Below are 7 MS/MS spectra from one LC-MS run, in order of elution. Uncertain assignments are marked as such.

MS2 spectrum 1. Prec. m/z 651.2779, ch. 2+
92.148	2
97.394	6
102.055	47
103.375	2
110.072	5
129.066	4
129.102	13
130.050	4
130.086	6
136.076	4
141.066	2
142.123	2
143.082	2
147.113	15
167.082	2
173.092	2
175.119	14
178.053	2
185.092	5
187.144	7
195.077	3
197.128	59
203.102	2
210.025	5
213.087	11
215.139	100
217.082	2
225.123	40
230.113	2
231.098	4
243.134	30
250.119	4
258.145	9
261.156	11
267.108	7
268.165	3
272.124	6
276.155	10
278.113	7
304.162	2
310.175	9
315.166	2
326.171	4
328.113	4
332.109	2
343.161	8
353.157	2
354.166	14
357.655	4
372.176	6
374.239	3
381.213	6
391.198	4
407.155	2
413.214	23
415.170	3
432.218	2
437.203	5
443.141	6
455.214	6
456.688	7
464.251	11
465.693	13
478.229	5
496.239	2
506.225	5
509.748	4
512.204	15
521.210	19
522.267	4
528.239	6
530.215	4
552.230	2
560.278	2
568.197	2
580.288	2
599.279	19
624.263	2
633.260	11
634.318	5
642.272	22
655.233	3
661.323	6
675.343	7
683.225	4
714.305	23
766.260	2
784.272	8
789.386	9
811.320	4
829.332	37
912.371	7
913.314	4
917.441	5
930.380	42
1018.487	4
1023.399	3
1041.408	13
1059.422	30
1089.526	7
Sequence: ELETDDADHEK (confidence 0.99)
Explained intensity: 63%
Cleavages seen: 9 of 10
Source protein: Perilipin (PLOB_00000791, A0ABN8N6X8)
Observed mass: 1300.541 Da
Order not shown by the fragments: E1-L2
Peaks accounted for: 147.113 -> y1 | 276.155 -> y2 | 413.214 -> y3 | 528.239 -> y4 | 599.279 -> y5 | 714.305 -> y6 | 357.655 -> y6^2 | 829.332 -> y7 | 415.170 -> y7^2 | 930.380 -> y8 | 465.693 -> y8^2 | 1059.422 -> y9 | 530.215 -> y9^2 | 243.134 -> b2 | 372.176 -> b3 | 129.102 -> y1-18 | 130.086 -> y1-17 | 258.145 -> y2-18 | 811.320 -> y7-18 | 912.371 -> y8-18 | 456.688 -> y8-18^2 | 1041.408 -> y9-18 | 521.210 -> y9-18^2 | 225.123 -> b2-18 | 354.166 -> b3-18 | 455.214 -> b4-18 | 102.055 -> a1 | 215.139 -> a2 | 642.272 -> precursor-18^2 | 203.102 -> int(ET-28) | 213.087 -> int(ET-18) | 217.082 -> int(TD) | 231.098 -> int(ET) | 267.108 -> int(HE) | 332.109 -> int(TDD) | 110.072 -> imm(H)

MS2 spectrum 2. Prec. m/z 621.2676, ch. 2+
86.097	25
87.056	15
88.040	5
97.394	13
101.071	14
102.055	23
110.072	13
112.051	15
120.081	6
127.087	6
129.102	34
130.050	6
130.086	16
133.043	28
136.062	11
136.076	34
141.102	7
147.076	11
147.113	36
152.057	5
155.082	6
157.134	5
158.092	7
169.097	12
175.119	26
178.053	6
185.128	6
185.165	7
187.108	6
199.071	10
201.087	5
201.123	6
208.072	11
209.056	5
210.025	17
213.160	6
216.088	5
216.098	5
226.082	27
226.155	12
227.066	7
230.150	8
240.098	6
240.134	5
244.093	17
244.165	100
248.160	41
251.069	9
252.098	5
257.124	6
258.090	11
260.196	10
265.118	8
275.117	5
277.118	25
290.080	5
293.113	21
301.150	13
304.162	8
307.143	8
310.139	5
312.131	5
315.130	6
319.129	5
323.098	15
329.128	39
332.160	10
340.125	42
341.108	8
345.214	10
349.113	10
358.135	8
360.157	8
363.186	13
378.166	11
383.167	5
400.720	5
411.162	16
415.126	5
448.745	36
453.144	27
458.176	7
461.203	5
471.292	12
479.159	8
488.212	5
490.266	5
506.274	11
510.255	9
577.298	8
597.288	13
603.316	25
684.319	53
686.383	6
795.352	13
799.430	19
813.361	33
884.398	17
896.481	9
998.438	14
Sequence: ENNAESSFDTK (confidence 0.99)
Explained intensity: 35%
Cleavages seen: 9 of 10
Source protein: mitogen-activated protein kinase kinase (PLOB_00004630, A0ABN8NBF3)
Observed mass: 1240.521 Da
Order not shown by the fragments: E1-N2
Peaks accounted for: 147.113 -> y1 | 248.160 -> y2 | 363.186 -> y3 | 510.255 -> y4 | 597.288 -> y5 | 684.319 -> y6 | 813.361 -> y7 | 884.398 -> y8 | 998.438 -> y9 | 244.093 -> b2 | 358.135 -> b3 | 129.102 -> y1-18 | 130.086 -> y1-17 | 230.150 -> y2-18 | 795.352 -> y7-18 | 226.082 -> b2-18 | 227.066 -> b2-17 | 340.125 -> b3-18 | 341.108 -> b3-17 | 411.162 -> b4-18 | 102.055 -> a1 | 216.098 -> a2 | 315.130 -> int(NAE) | 87.056 -> imm(N) | 88.040 -> imm(D) | 120.081 -> imm(F)

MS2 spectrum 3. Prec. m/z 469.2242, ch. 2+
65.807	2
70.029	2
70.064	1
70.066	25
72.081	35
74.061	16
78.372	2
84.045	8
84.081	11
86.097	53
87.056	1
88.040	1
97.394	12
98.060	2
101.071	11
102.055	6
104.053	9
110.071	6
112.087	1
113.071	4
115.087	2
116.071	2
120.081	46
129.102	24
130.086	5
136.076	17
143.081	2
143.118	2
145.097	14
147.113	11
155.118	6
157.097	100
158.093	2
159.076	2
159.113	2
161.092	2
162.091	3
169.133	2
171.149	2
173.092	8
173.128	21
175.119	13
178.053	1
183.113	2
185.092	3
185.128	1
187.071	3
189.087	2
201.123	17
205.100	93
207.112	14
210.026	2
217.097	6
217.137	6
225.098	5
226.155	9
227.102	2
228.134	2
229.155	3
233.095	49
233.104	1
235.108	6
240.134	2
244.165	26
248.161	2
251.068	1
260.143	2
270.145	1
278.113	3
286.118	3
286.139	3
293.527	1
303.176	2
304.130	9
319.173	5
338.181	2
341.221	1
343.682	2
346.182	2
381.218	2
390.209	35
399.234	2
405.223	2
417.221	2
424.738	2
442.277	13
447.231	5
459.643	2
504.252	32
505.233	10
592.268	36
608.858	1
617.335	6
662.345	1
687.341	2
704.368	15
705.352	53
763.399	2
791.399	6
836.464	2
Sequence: TMLSDAGSR (confidence 0.99)
Explained intensity: 37%
Cleavages seen: 6 of 8
Observed mass: 936.434 Da
Order not shown by the fragments: T1-M2, G7-S8
Peaks accounted for: 175.119 -> y1 | 319.173 -> y3 | 390.209 -> y4 | 505.233 -> y5 | 592.268 -> y6 | 705.352 -> y7 | 233.095 -> b2 | 346.182 -> b3 | 158.093 -> y1-17 | 687.341 -> y7-18 | 74.061 -> a1 | 205.100 -> a2 | 86.097 -> imm(L/I) | 88.040 -> imm(D) | 104.053 -> imm(M) | 112.087 -> imm(R-17)

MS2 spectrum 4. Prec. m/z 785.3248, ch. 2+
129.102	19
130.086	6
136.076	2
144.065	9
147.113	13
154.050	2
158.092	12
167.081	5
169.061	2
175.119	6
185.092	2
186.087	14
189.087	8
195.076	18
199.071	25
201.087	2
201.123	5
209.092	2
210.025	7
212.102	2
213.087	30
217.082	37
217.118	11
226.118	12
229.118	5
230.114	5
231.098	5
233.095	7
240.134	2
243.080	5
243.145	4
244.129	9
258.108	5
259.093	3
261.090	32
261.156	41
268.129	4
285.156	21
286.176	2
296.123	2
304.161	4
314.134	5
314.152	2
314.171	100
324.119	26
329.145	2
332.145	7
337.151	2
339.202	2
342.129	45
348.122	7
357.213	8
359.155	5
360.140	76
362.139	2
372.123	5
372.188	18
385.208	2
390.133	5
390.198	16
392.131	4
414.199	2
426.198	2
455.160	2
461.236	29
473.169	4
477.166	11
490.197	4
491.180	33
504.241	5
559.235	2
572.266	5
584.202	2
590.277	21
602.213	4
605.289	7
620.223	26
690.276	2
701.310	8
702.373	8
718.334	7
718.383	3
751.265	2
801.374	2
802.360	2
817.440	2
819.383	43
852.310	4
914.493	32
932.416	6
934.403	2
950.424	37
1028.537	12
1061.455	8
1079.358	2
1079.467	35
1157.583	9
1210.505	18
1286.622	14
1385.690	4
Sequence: [+42.0106]-TSEMEMTQEAENK (confidence 0.99)
Explained intensity: 65%
Cleavages seen: 12 of 12
Source protein: Perilipin (PLOB_00000791, A0ABN8N6X8)
Observed mass: 1568.635 Da
Order not shown by the fragments: none
Peaks accounted for: 147.113 -> y1 | 261.156 -> y2 | 390.198 -> y3 | 461.236 -> y4 | 590.277 -> y5 | 718.334 -> y6 | 819.383 -> y7 | 950.424 -> y8 | 1079.467 -> y9 | 1210.505 -> y10 | 144.065 -> b1 | 231.098 -> b2 | 360.140 -> b3 | 491.180 -> b4 | 620.223 -> b5 | 751.265 -> b6 | 852.310 -> b7 | 129.102 -> y1-18 | 130.086 -> y1-17 | 243.145 -> y2-18 | 244.129 -> y2-17 | 372.188 -> y3-18 | 572.266 -> y5-18 | 701.310 -> y6-17 | 801.374 -> y7-18 | 802.360 -> y7-17 | 932.416 -> y8-18 | 1061.455 -> y9-18 | 213.087 -> b2-18 | 342.129 -> b3-18 | 473.169 -> b4-18 | 602.213 -> b5-18 | 332.145 -> a3 | 189.087 -> int(SE-28) | 199.071 -> int(SE-18) | 201.087 -> int(EA) | 212.102 -> int(TQ-18) | 217.082 -> int(SE) | 230.114 -> int(TQ) | 233.095 -> int(MT) | 243.080 -> int(EM-18) | 258.108 -> int(QE) | 261.090 -> int(EM) | 329.145 -> int(QEA) | 348.122 -> int(SEM) | 359.155 -> int(TQE) | 362.139 -> int(EMT) | 372.123 -> int(EME-18) | 390.133 -> int(EME) | 392.131 -> int(MEM) | 477.166 -> int(SEME) | 490.197 -> int(EMTQ)
Probably mixed in: NAVEENPVLTAEER, 2+, precursor 785.89. Ions: 175.119 -> y1 | 186.087 -> b2 | 285.156 -> b3 | 304.161 -> y2 | 414.199 -> b4 | 504.241 -> y4 | 605.289 -> y5 | 817.440 -> y7 | 914.493 -> y8 | 1028.537 -> y9 | 1157.583 -> y10 | 1286.622 -> y11 | 1385.690 -> y12

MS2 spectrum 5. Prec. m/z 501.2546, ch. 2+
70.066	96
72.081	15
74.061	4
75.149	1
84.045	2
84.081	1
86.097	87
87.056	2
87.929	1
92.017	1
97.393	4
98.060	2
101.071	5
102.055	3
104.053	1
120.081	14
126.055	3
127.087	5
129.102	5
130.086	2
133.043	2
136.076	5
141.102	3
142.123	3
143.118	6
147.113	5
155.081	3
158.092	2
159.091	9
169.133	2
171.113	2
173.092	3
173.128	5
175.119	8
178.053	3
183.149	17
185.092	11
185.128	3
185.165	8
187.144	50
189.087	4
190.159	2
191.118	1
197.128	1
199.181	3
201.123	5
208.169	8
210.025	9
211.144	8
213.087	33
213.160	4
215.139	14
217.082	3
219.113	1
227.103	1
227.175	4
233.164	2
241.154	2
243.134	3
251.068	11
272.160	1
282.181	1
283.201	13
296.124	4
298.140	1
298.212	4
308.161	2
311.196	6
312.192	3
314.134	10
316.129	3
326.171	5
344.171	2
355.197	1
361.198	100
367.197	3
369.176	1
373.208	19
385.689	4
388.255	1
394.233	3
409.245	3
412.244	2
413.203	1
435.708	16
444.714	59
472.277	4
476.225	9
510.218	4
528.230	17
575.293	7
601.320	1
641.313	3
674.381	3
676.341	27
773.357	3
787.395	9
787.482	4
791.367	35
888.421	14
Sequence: IPDTVDWR (confidence 0.50); or LPDTVDWR (confidence 0.50)
The I/L forms fit the peaks equally well.
Observed mass: 1000.495 Da
Peaks accounted for (first sequence): 175.119 -> y1 | 361.198 -> y2 | 476.225 -> y3 | 575.293 -> y4 | 676.341 -> y5 | 791.367 -> y6 | 888.421 -> y7 | 444.714 -> y7^2 | 211.144 -> b2 | 326.171 -> b3 | 641.313 -> b6 | 158.092 -> y1-17 | 344.171 -> y2-17 | 773.357 -> y6-18 | 435.708 -> y7-18^2 | 308.161 -> b3-18 | 183.149 -> a2 | 173.128 -> int(TV-28) | 185.092 -> int(PD-28) | 189.087 -> int(DT-28) | 201.123 -> int(TV) | 213.087 -> int(PD) | 217.082 -> int(DT) | 296.124 -> int(PDT-18) | 314.134 -> int(PDT) | 413.203 -> int(PDTV) | 528.230 -> int(PDTVD) | 70.066 -> imm(P) | 72.081 -> imm(V) | 74.061 -> imm(T) | 86.097 -> imm(L/I) | 159.091 -> imm(W)

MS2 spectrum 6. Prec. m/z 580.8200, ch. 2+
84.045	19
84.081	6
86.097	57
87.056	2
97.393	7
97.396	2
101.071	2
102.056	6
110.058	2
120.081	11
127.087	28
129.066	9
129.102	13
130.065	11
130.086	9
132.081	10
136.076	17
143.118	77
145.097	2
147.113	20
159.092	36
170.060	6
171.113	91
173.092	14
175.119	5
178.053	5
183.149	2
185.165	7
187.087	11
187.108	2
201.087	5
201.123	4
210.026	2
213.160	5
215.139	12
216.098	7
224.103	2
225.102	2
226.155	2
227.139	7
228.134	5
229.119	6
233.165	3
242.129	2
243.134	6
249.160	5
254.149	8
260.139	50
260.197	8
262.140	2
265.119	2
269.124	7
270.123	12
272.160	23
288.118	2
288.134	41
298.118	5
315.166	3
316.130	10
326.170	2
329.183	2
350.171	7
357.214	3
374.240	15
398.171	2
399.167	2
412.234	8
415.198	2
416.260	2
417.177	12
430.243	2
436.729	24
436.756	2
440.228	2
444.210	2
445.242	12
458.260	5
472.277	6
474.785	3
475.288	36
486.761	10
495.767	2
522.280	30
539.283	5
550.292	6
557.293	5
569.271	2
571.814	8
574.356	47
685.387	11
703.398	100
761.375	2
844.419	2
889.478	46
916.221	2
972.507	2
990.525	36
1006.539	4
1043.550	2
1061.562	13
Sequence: VATWEVTNLK (confidence 0.99)
Explained intensity: 79%
Cleavages seen: 9 of 9
Observed mass: 1159.625 Da
Order not shown by the fragments: none
Peaks accounted for: 147.113 -> y1 | 260.197 -> y2 | 374.240 -> y3 | 475.288 -> y4 | 574.356 -> y5 | 703.398 -> y6 | 889.478 -> y7 | 445.242 -> y7^2 | 990.525 -> y8 | 495.767 -> y8^2 | 1061.562 -> y9 | 171.113 -> b2 | 272.160 -> b3 | 129.102 -> y1-18 | 130.086 -> y1-17 | 357.214 -> y3-17 | 458.260 -> y4-17 | 685.387 -> y6-18 | 436.729 -> y7-17^2 | 972.507 -> y8-18 | 486.761 -> y8-18^2 | 1043.550 -> y9-18 | 522.280 -> y9-18^2 | 254.149 -> b3-18 | 440.228 -> b4-18 | 569.271 -> b5-18 | 143.118 -> a2 | 571.814 -> precursor-18^2 | 145.097 -> int(AT-28) | 173.092 -> int(AT) | 201.123 -> int(VT) | 216.098 -> int(TN) | 228.134 -> int(NL) | 229.119 -> int(EV) | 260.139 -> int(TW-28) | 270.123 -> int(TW-18) | 288.134 -> int(TW) | 298.118 -> int(WE-18) | 315.166 -> int(VTN) | 316.130 -> int(WE) | 329.183 -> int(TNL) | 399.167 -> int(TWE-18) | 415.198 -> int(WEV) | 417.177 -> int(TWE) | 444.210 -> int(EVTN) | 84.045 -> imm(E-18) | 84.081 -> imm(K-17) | 86.097 -> imm(L/I) | 87.056 -> imm(N) | 102.056 -> imm(E) | 159.092 -> imm(W)

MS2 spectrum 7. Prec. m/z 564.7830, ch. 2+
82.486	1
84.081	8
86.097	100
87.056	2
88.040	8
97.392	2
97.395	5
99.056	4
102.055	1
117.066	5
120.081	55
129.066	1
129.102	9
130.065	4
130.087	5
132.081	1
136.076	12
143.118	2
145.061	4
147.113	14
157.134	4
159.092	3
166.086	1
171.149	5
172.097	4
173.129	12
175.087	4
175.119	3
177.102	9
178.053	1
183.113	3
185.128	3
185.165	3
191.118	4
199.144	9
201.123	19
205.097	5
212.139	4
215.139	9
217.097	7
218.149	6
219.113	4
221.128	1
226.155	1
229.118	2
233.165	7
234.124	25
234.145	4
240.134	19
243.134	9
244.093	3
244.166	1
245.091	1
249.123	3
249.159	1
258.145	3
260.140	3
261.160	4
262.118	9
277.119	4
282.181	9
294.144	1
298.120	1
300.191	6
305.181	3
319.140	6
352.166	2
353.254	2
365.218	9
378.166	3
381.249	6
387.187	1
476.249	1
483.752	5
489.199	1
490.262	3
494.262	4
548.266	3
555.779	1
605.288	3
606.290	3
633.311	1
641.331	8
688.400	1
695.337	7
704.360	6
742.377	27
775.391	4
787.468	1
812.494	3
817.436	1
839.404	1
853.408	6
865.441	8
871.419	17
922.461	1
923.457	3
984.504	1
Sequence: GSLETFEFAK (confidence 0.99)
Explained intensity: 58%
Cleavages seen: 8 of 9
Source protein: phenylalanine--tRNA ligase (PLOB_00012178, A0ABN8QZA1)
Observed mass: 1127.551 Da
Order not shown by the fragments: G1-S2
Peaks accounted for: 147.113 -> y1 | 218.149 -> y2 | 365.218 -> y3 | 494.262 -> y4 | 641.331 -> y5 | 742.377 -> y6 | 871.419 -> y7 | 984.504 -> y8 | 145.061 -> b2 | 258.145 -> b3 | 387.187 -> b4 | 129.102 -> y1-18 | 130.087 -> y1-17 | 201.123 -> y2-17 | 476.249 -> y4-18 | 853.408 -> y7-18 | 483.752 -> y8-18^2 | 240.134 -> b3-18 | 117.066 -> a2 | 555.779 -> precursor-18^2 | 191.118 -> int(FA-28) | 215.139 -> int(LE-28) | 219.113 -> int(FA) | 221.128 -> int(TF-28) | 243.134 -> int(LE) | 249.123 -> int(TF) | 277.119 -> int(FE) | 378.166 -> int(ETF) | 84.081 -> imm(K-17) | 86.097 -> imm(L/I) | 102.055 -> imm(E) | 120.081 -> imm(F)

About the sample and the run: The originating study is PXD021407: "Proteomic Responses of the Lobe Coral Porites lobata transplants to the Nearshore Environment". The biological source of the sample is Porites lobata. The sample was digested using trypsin. Tandem mass spectra were obtained on Q Exactive by means of HCD fragmentation.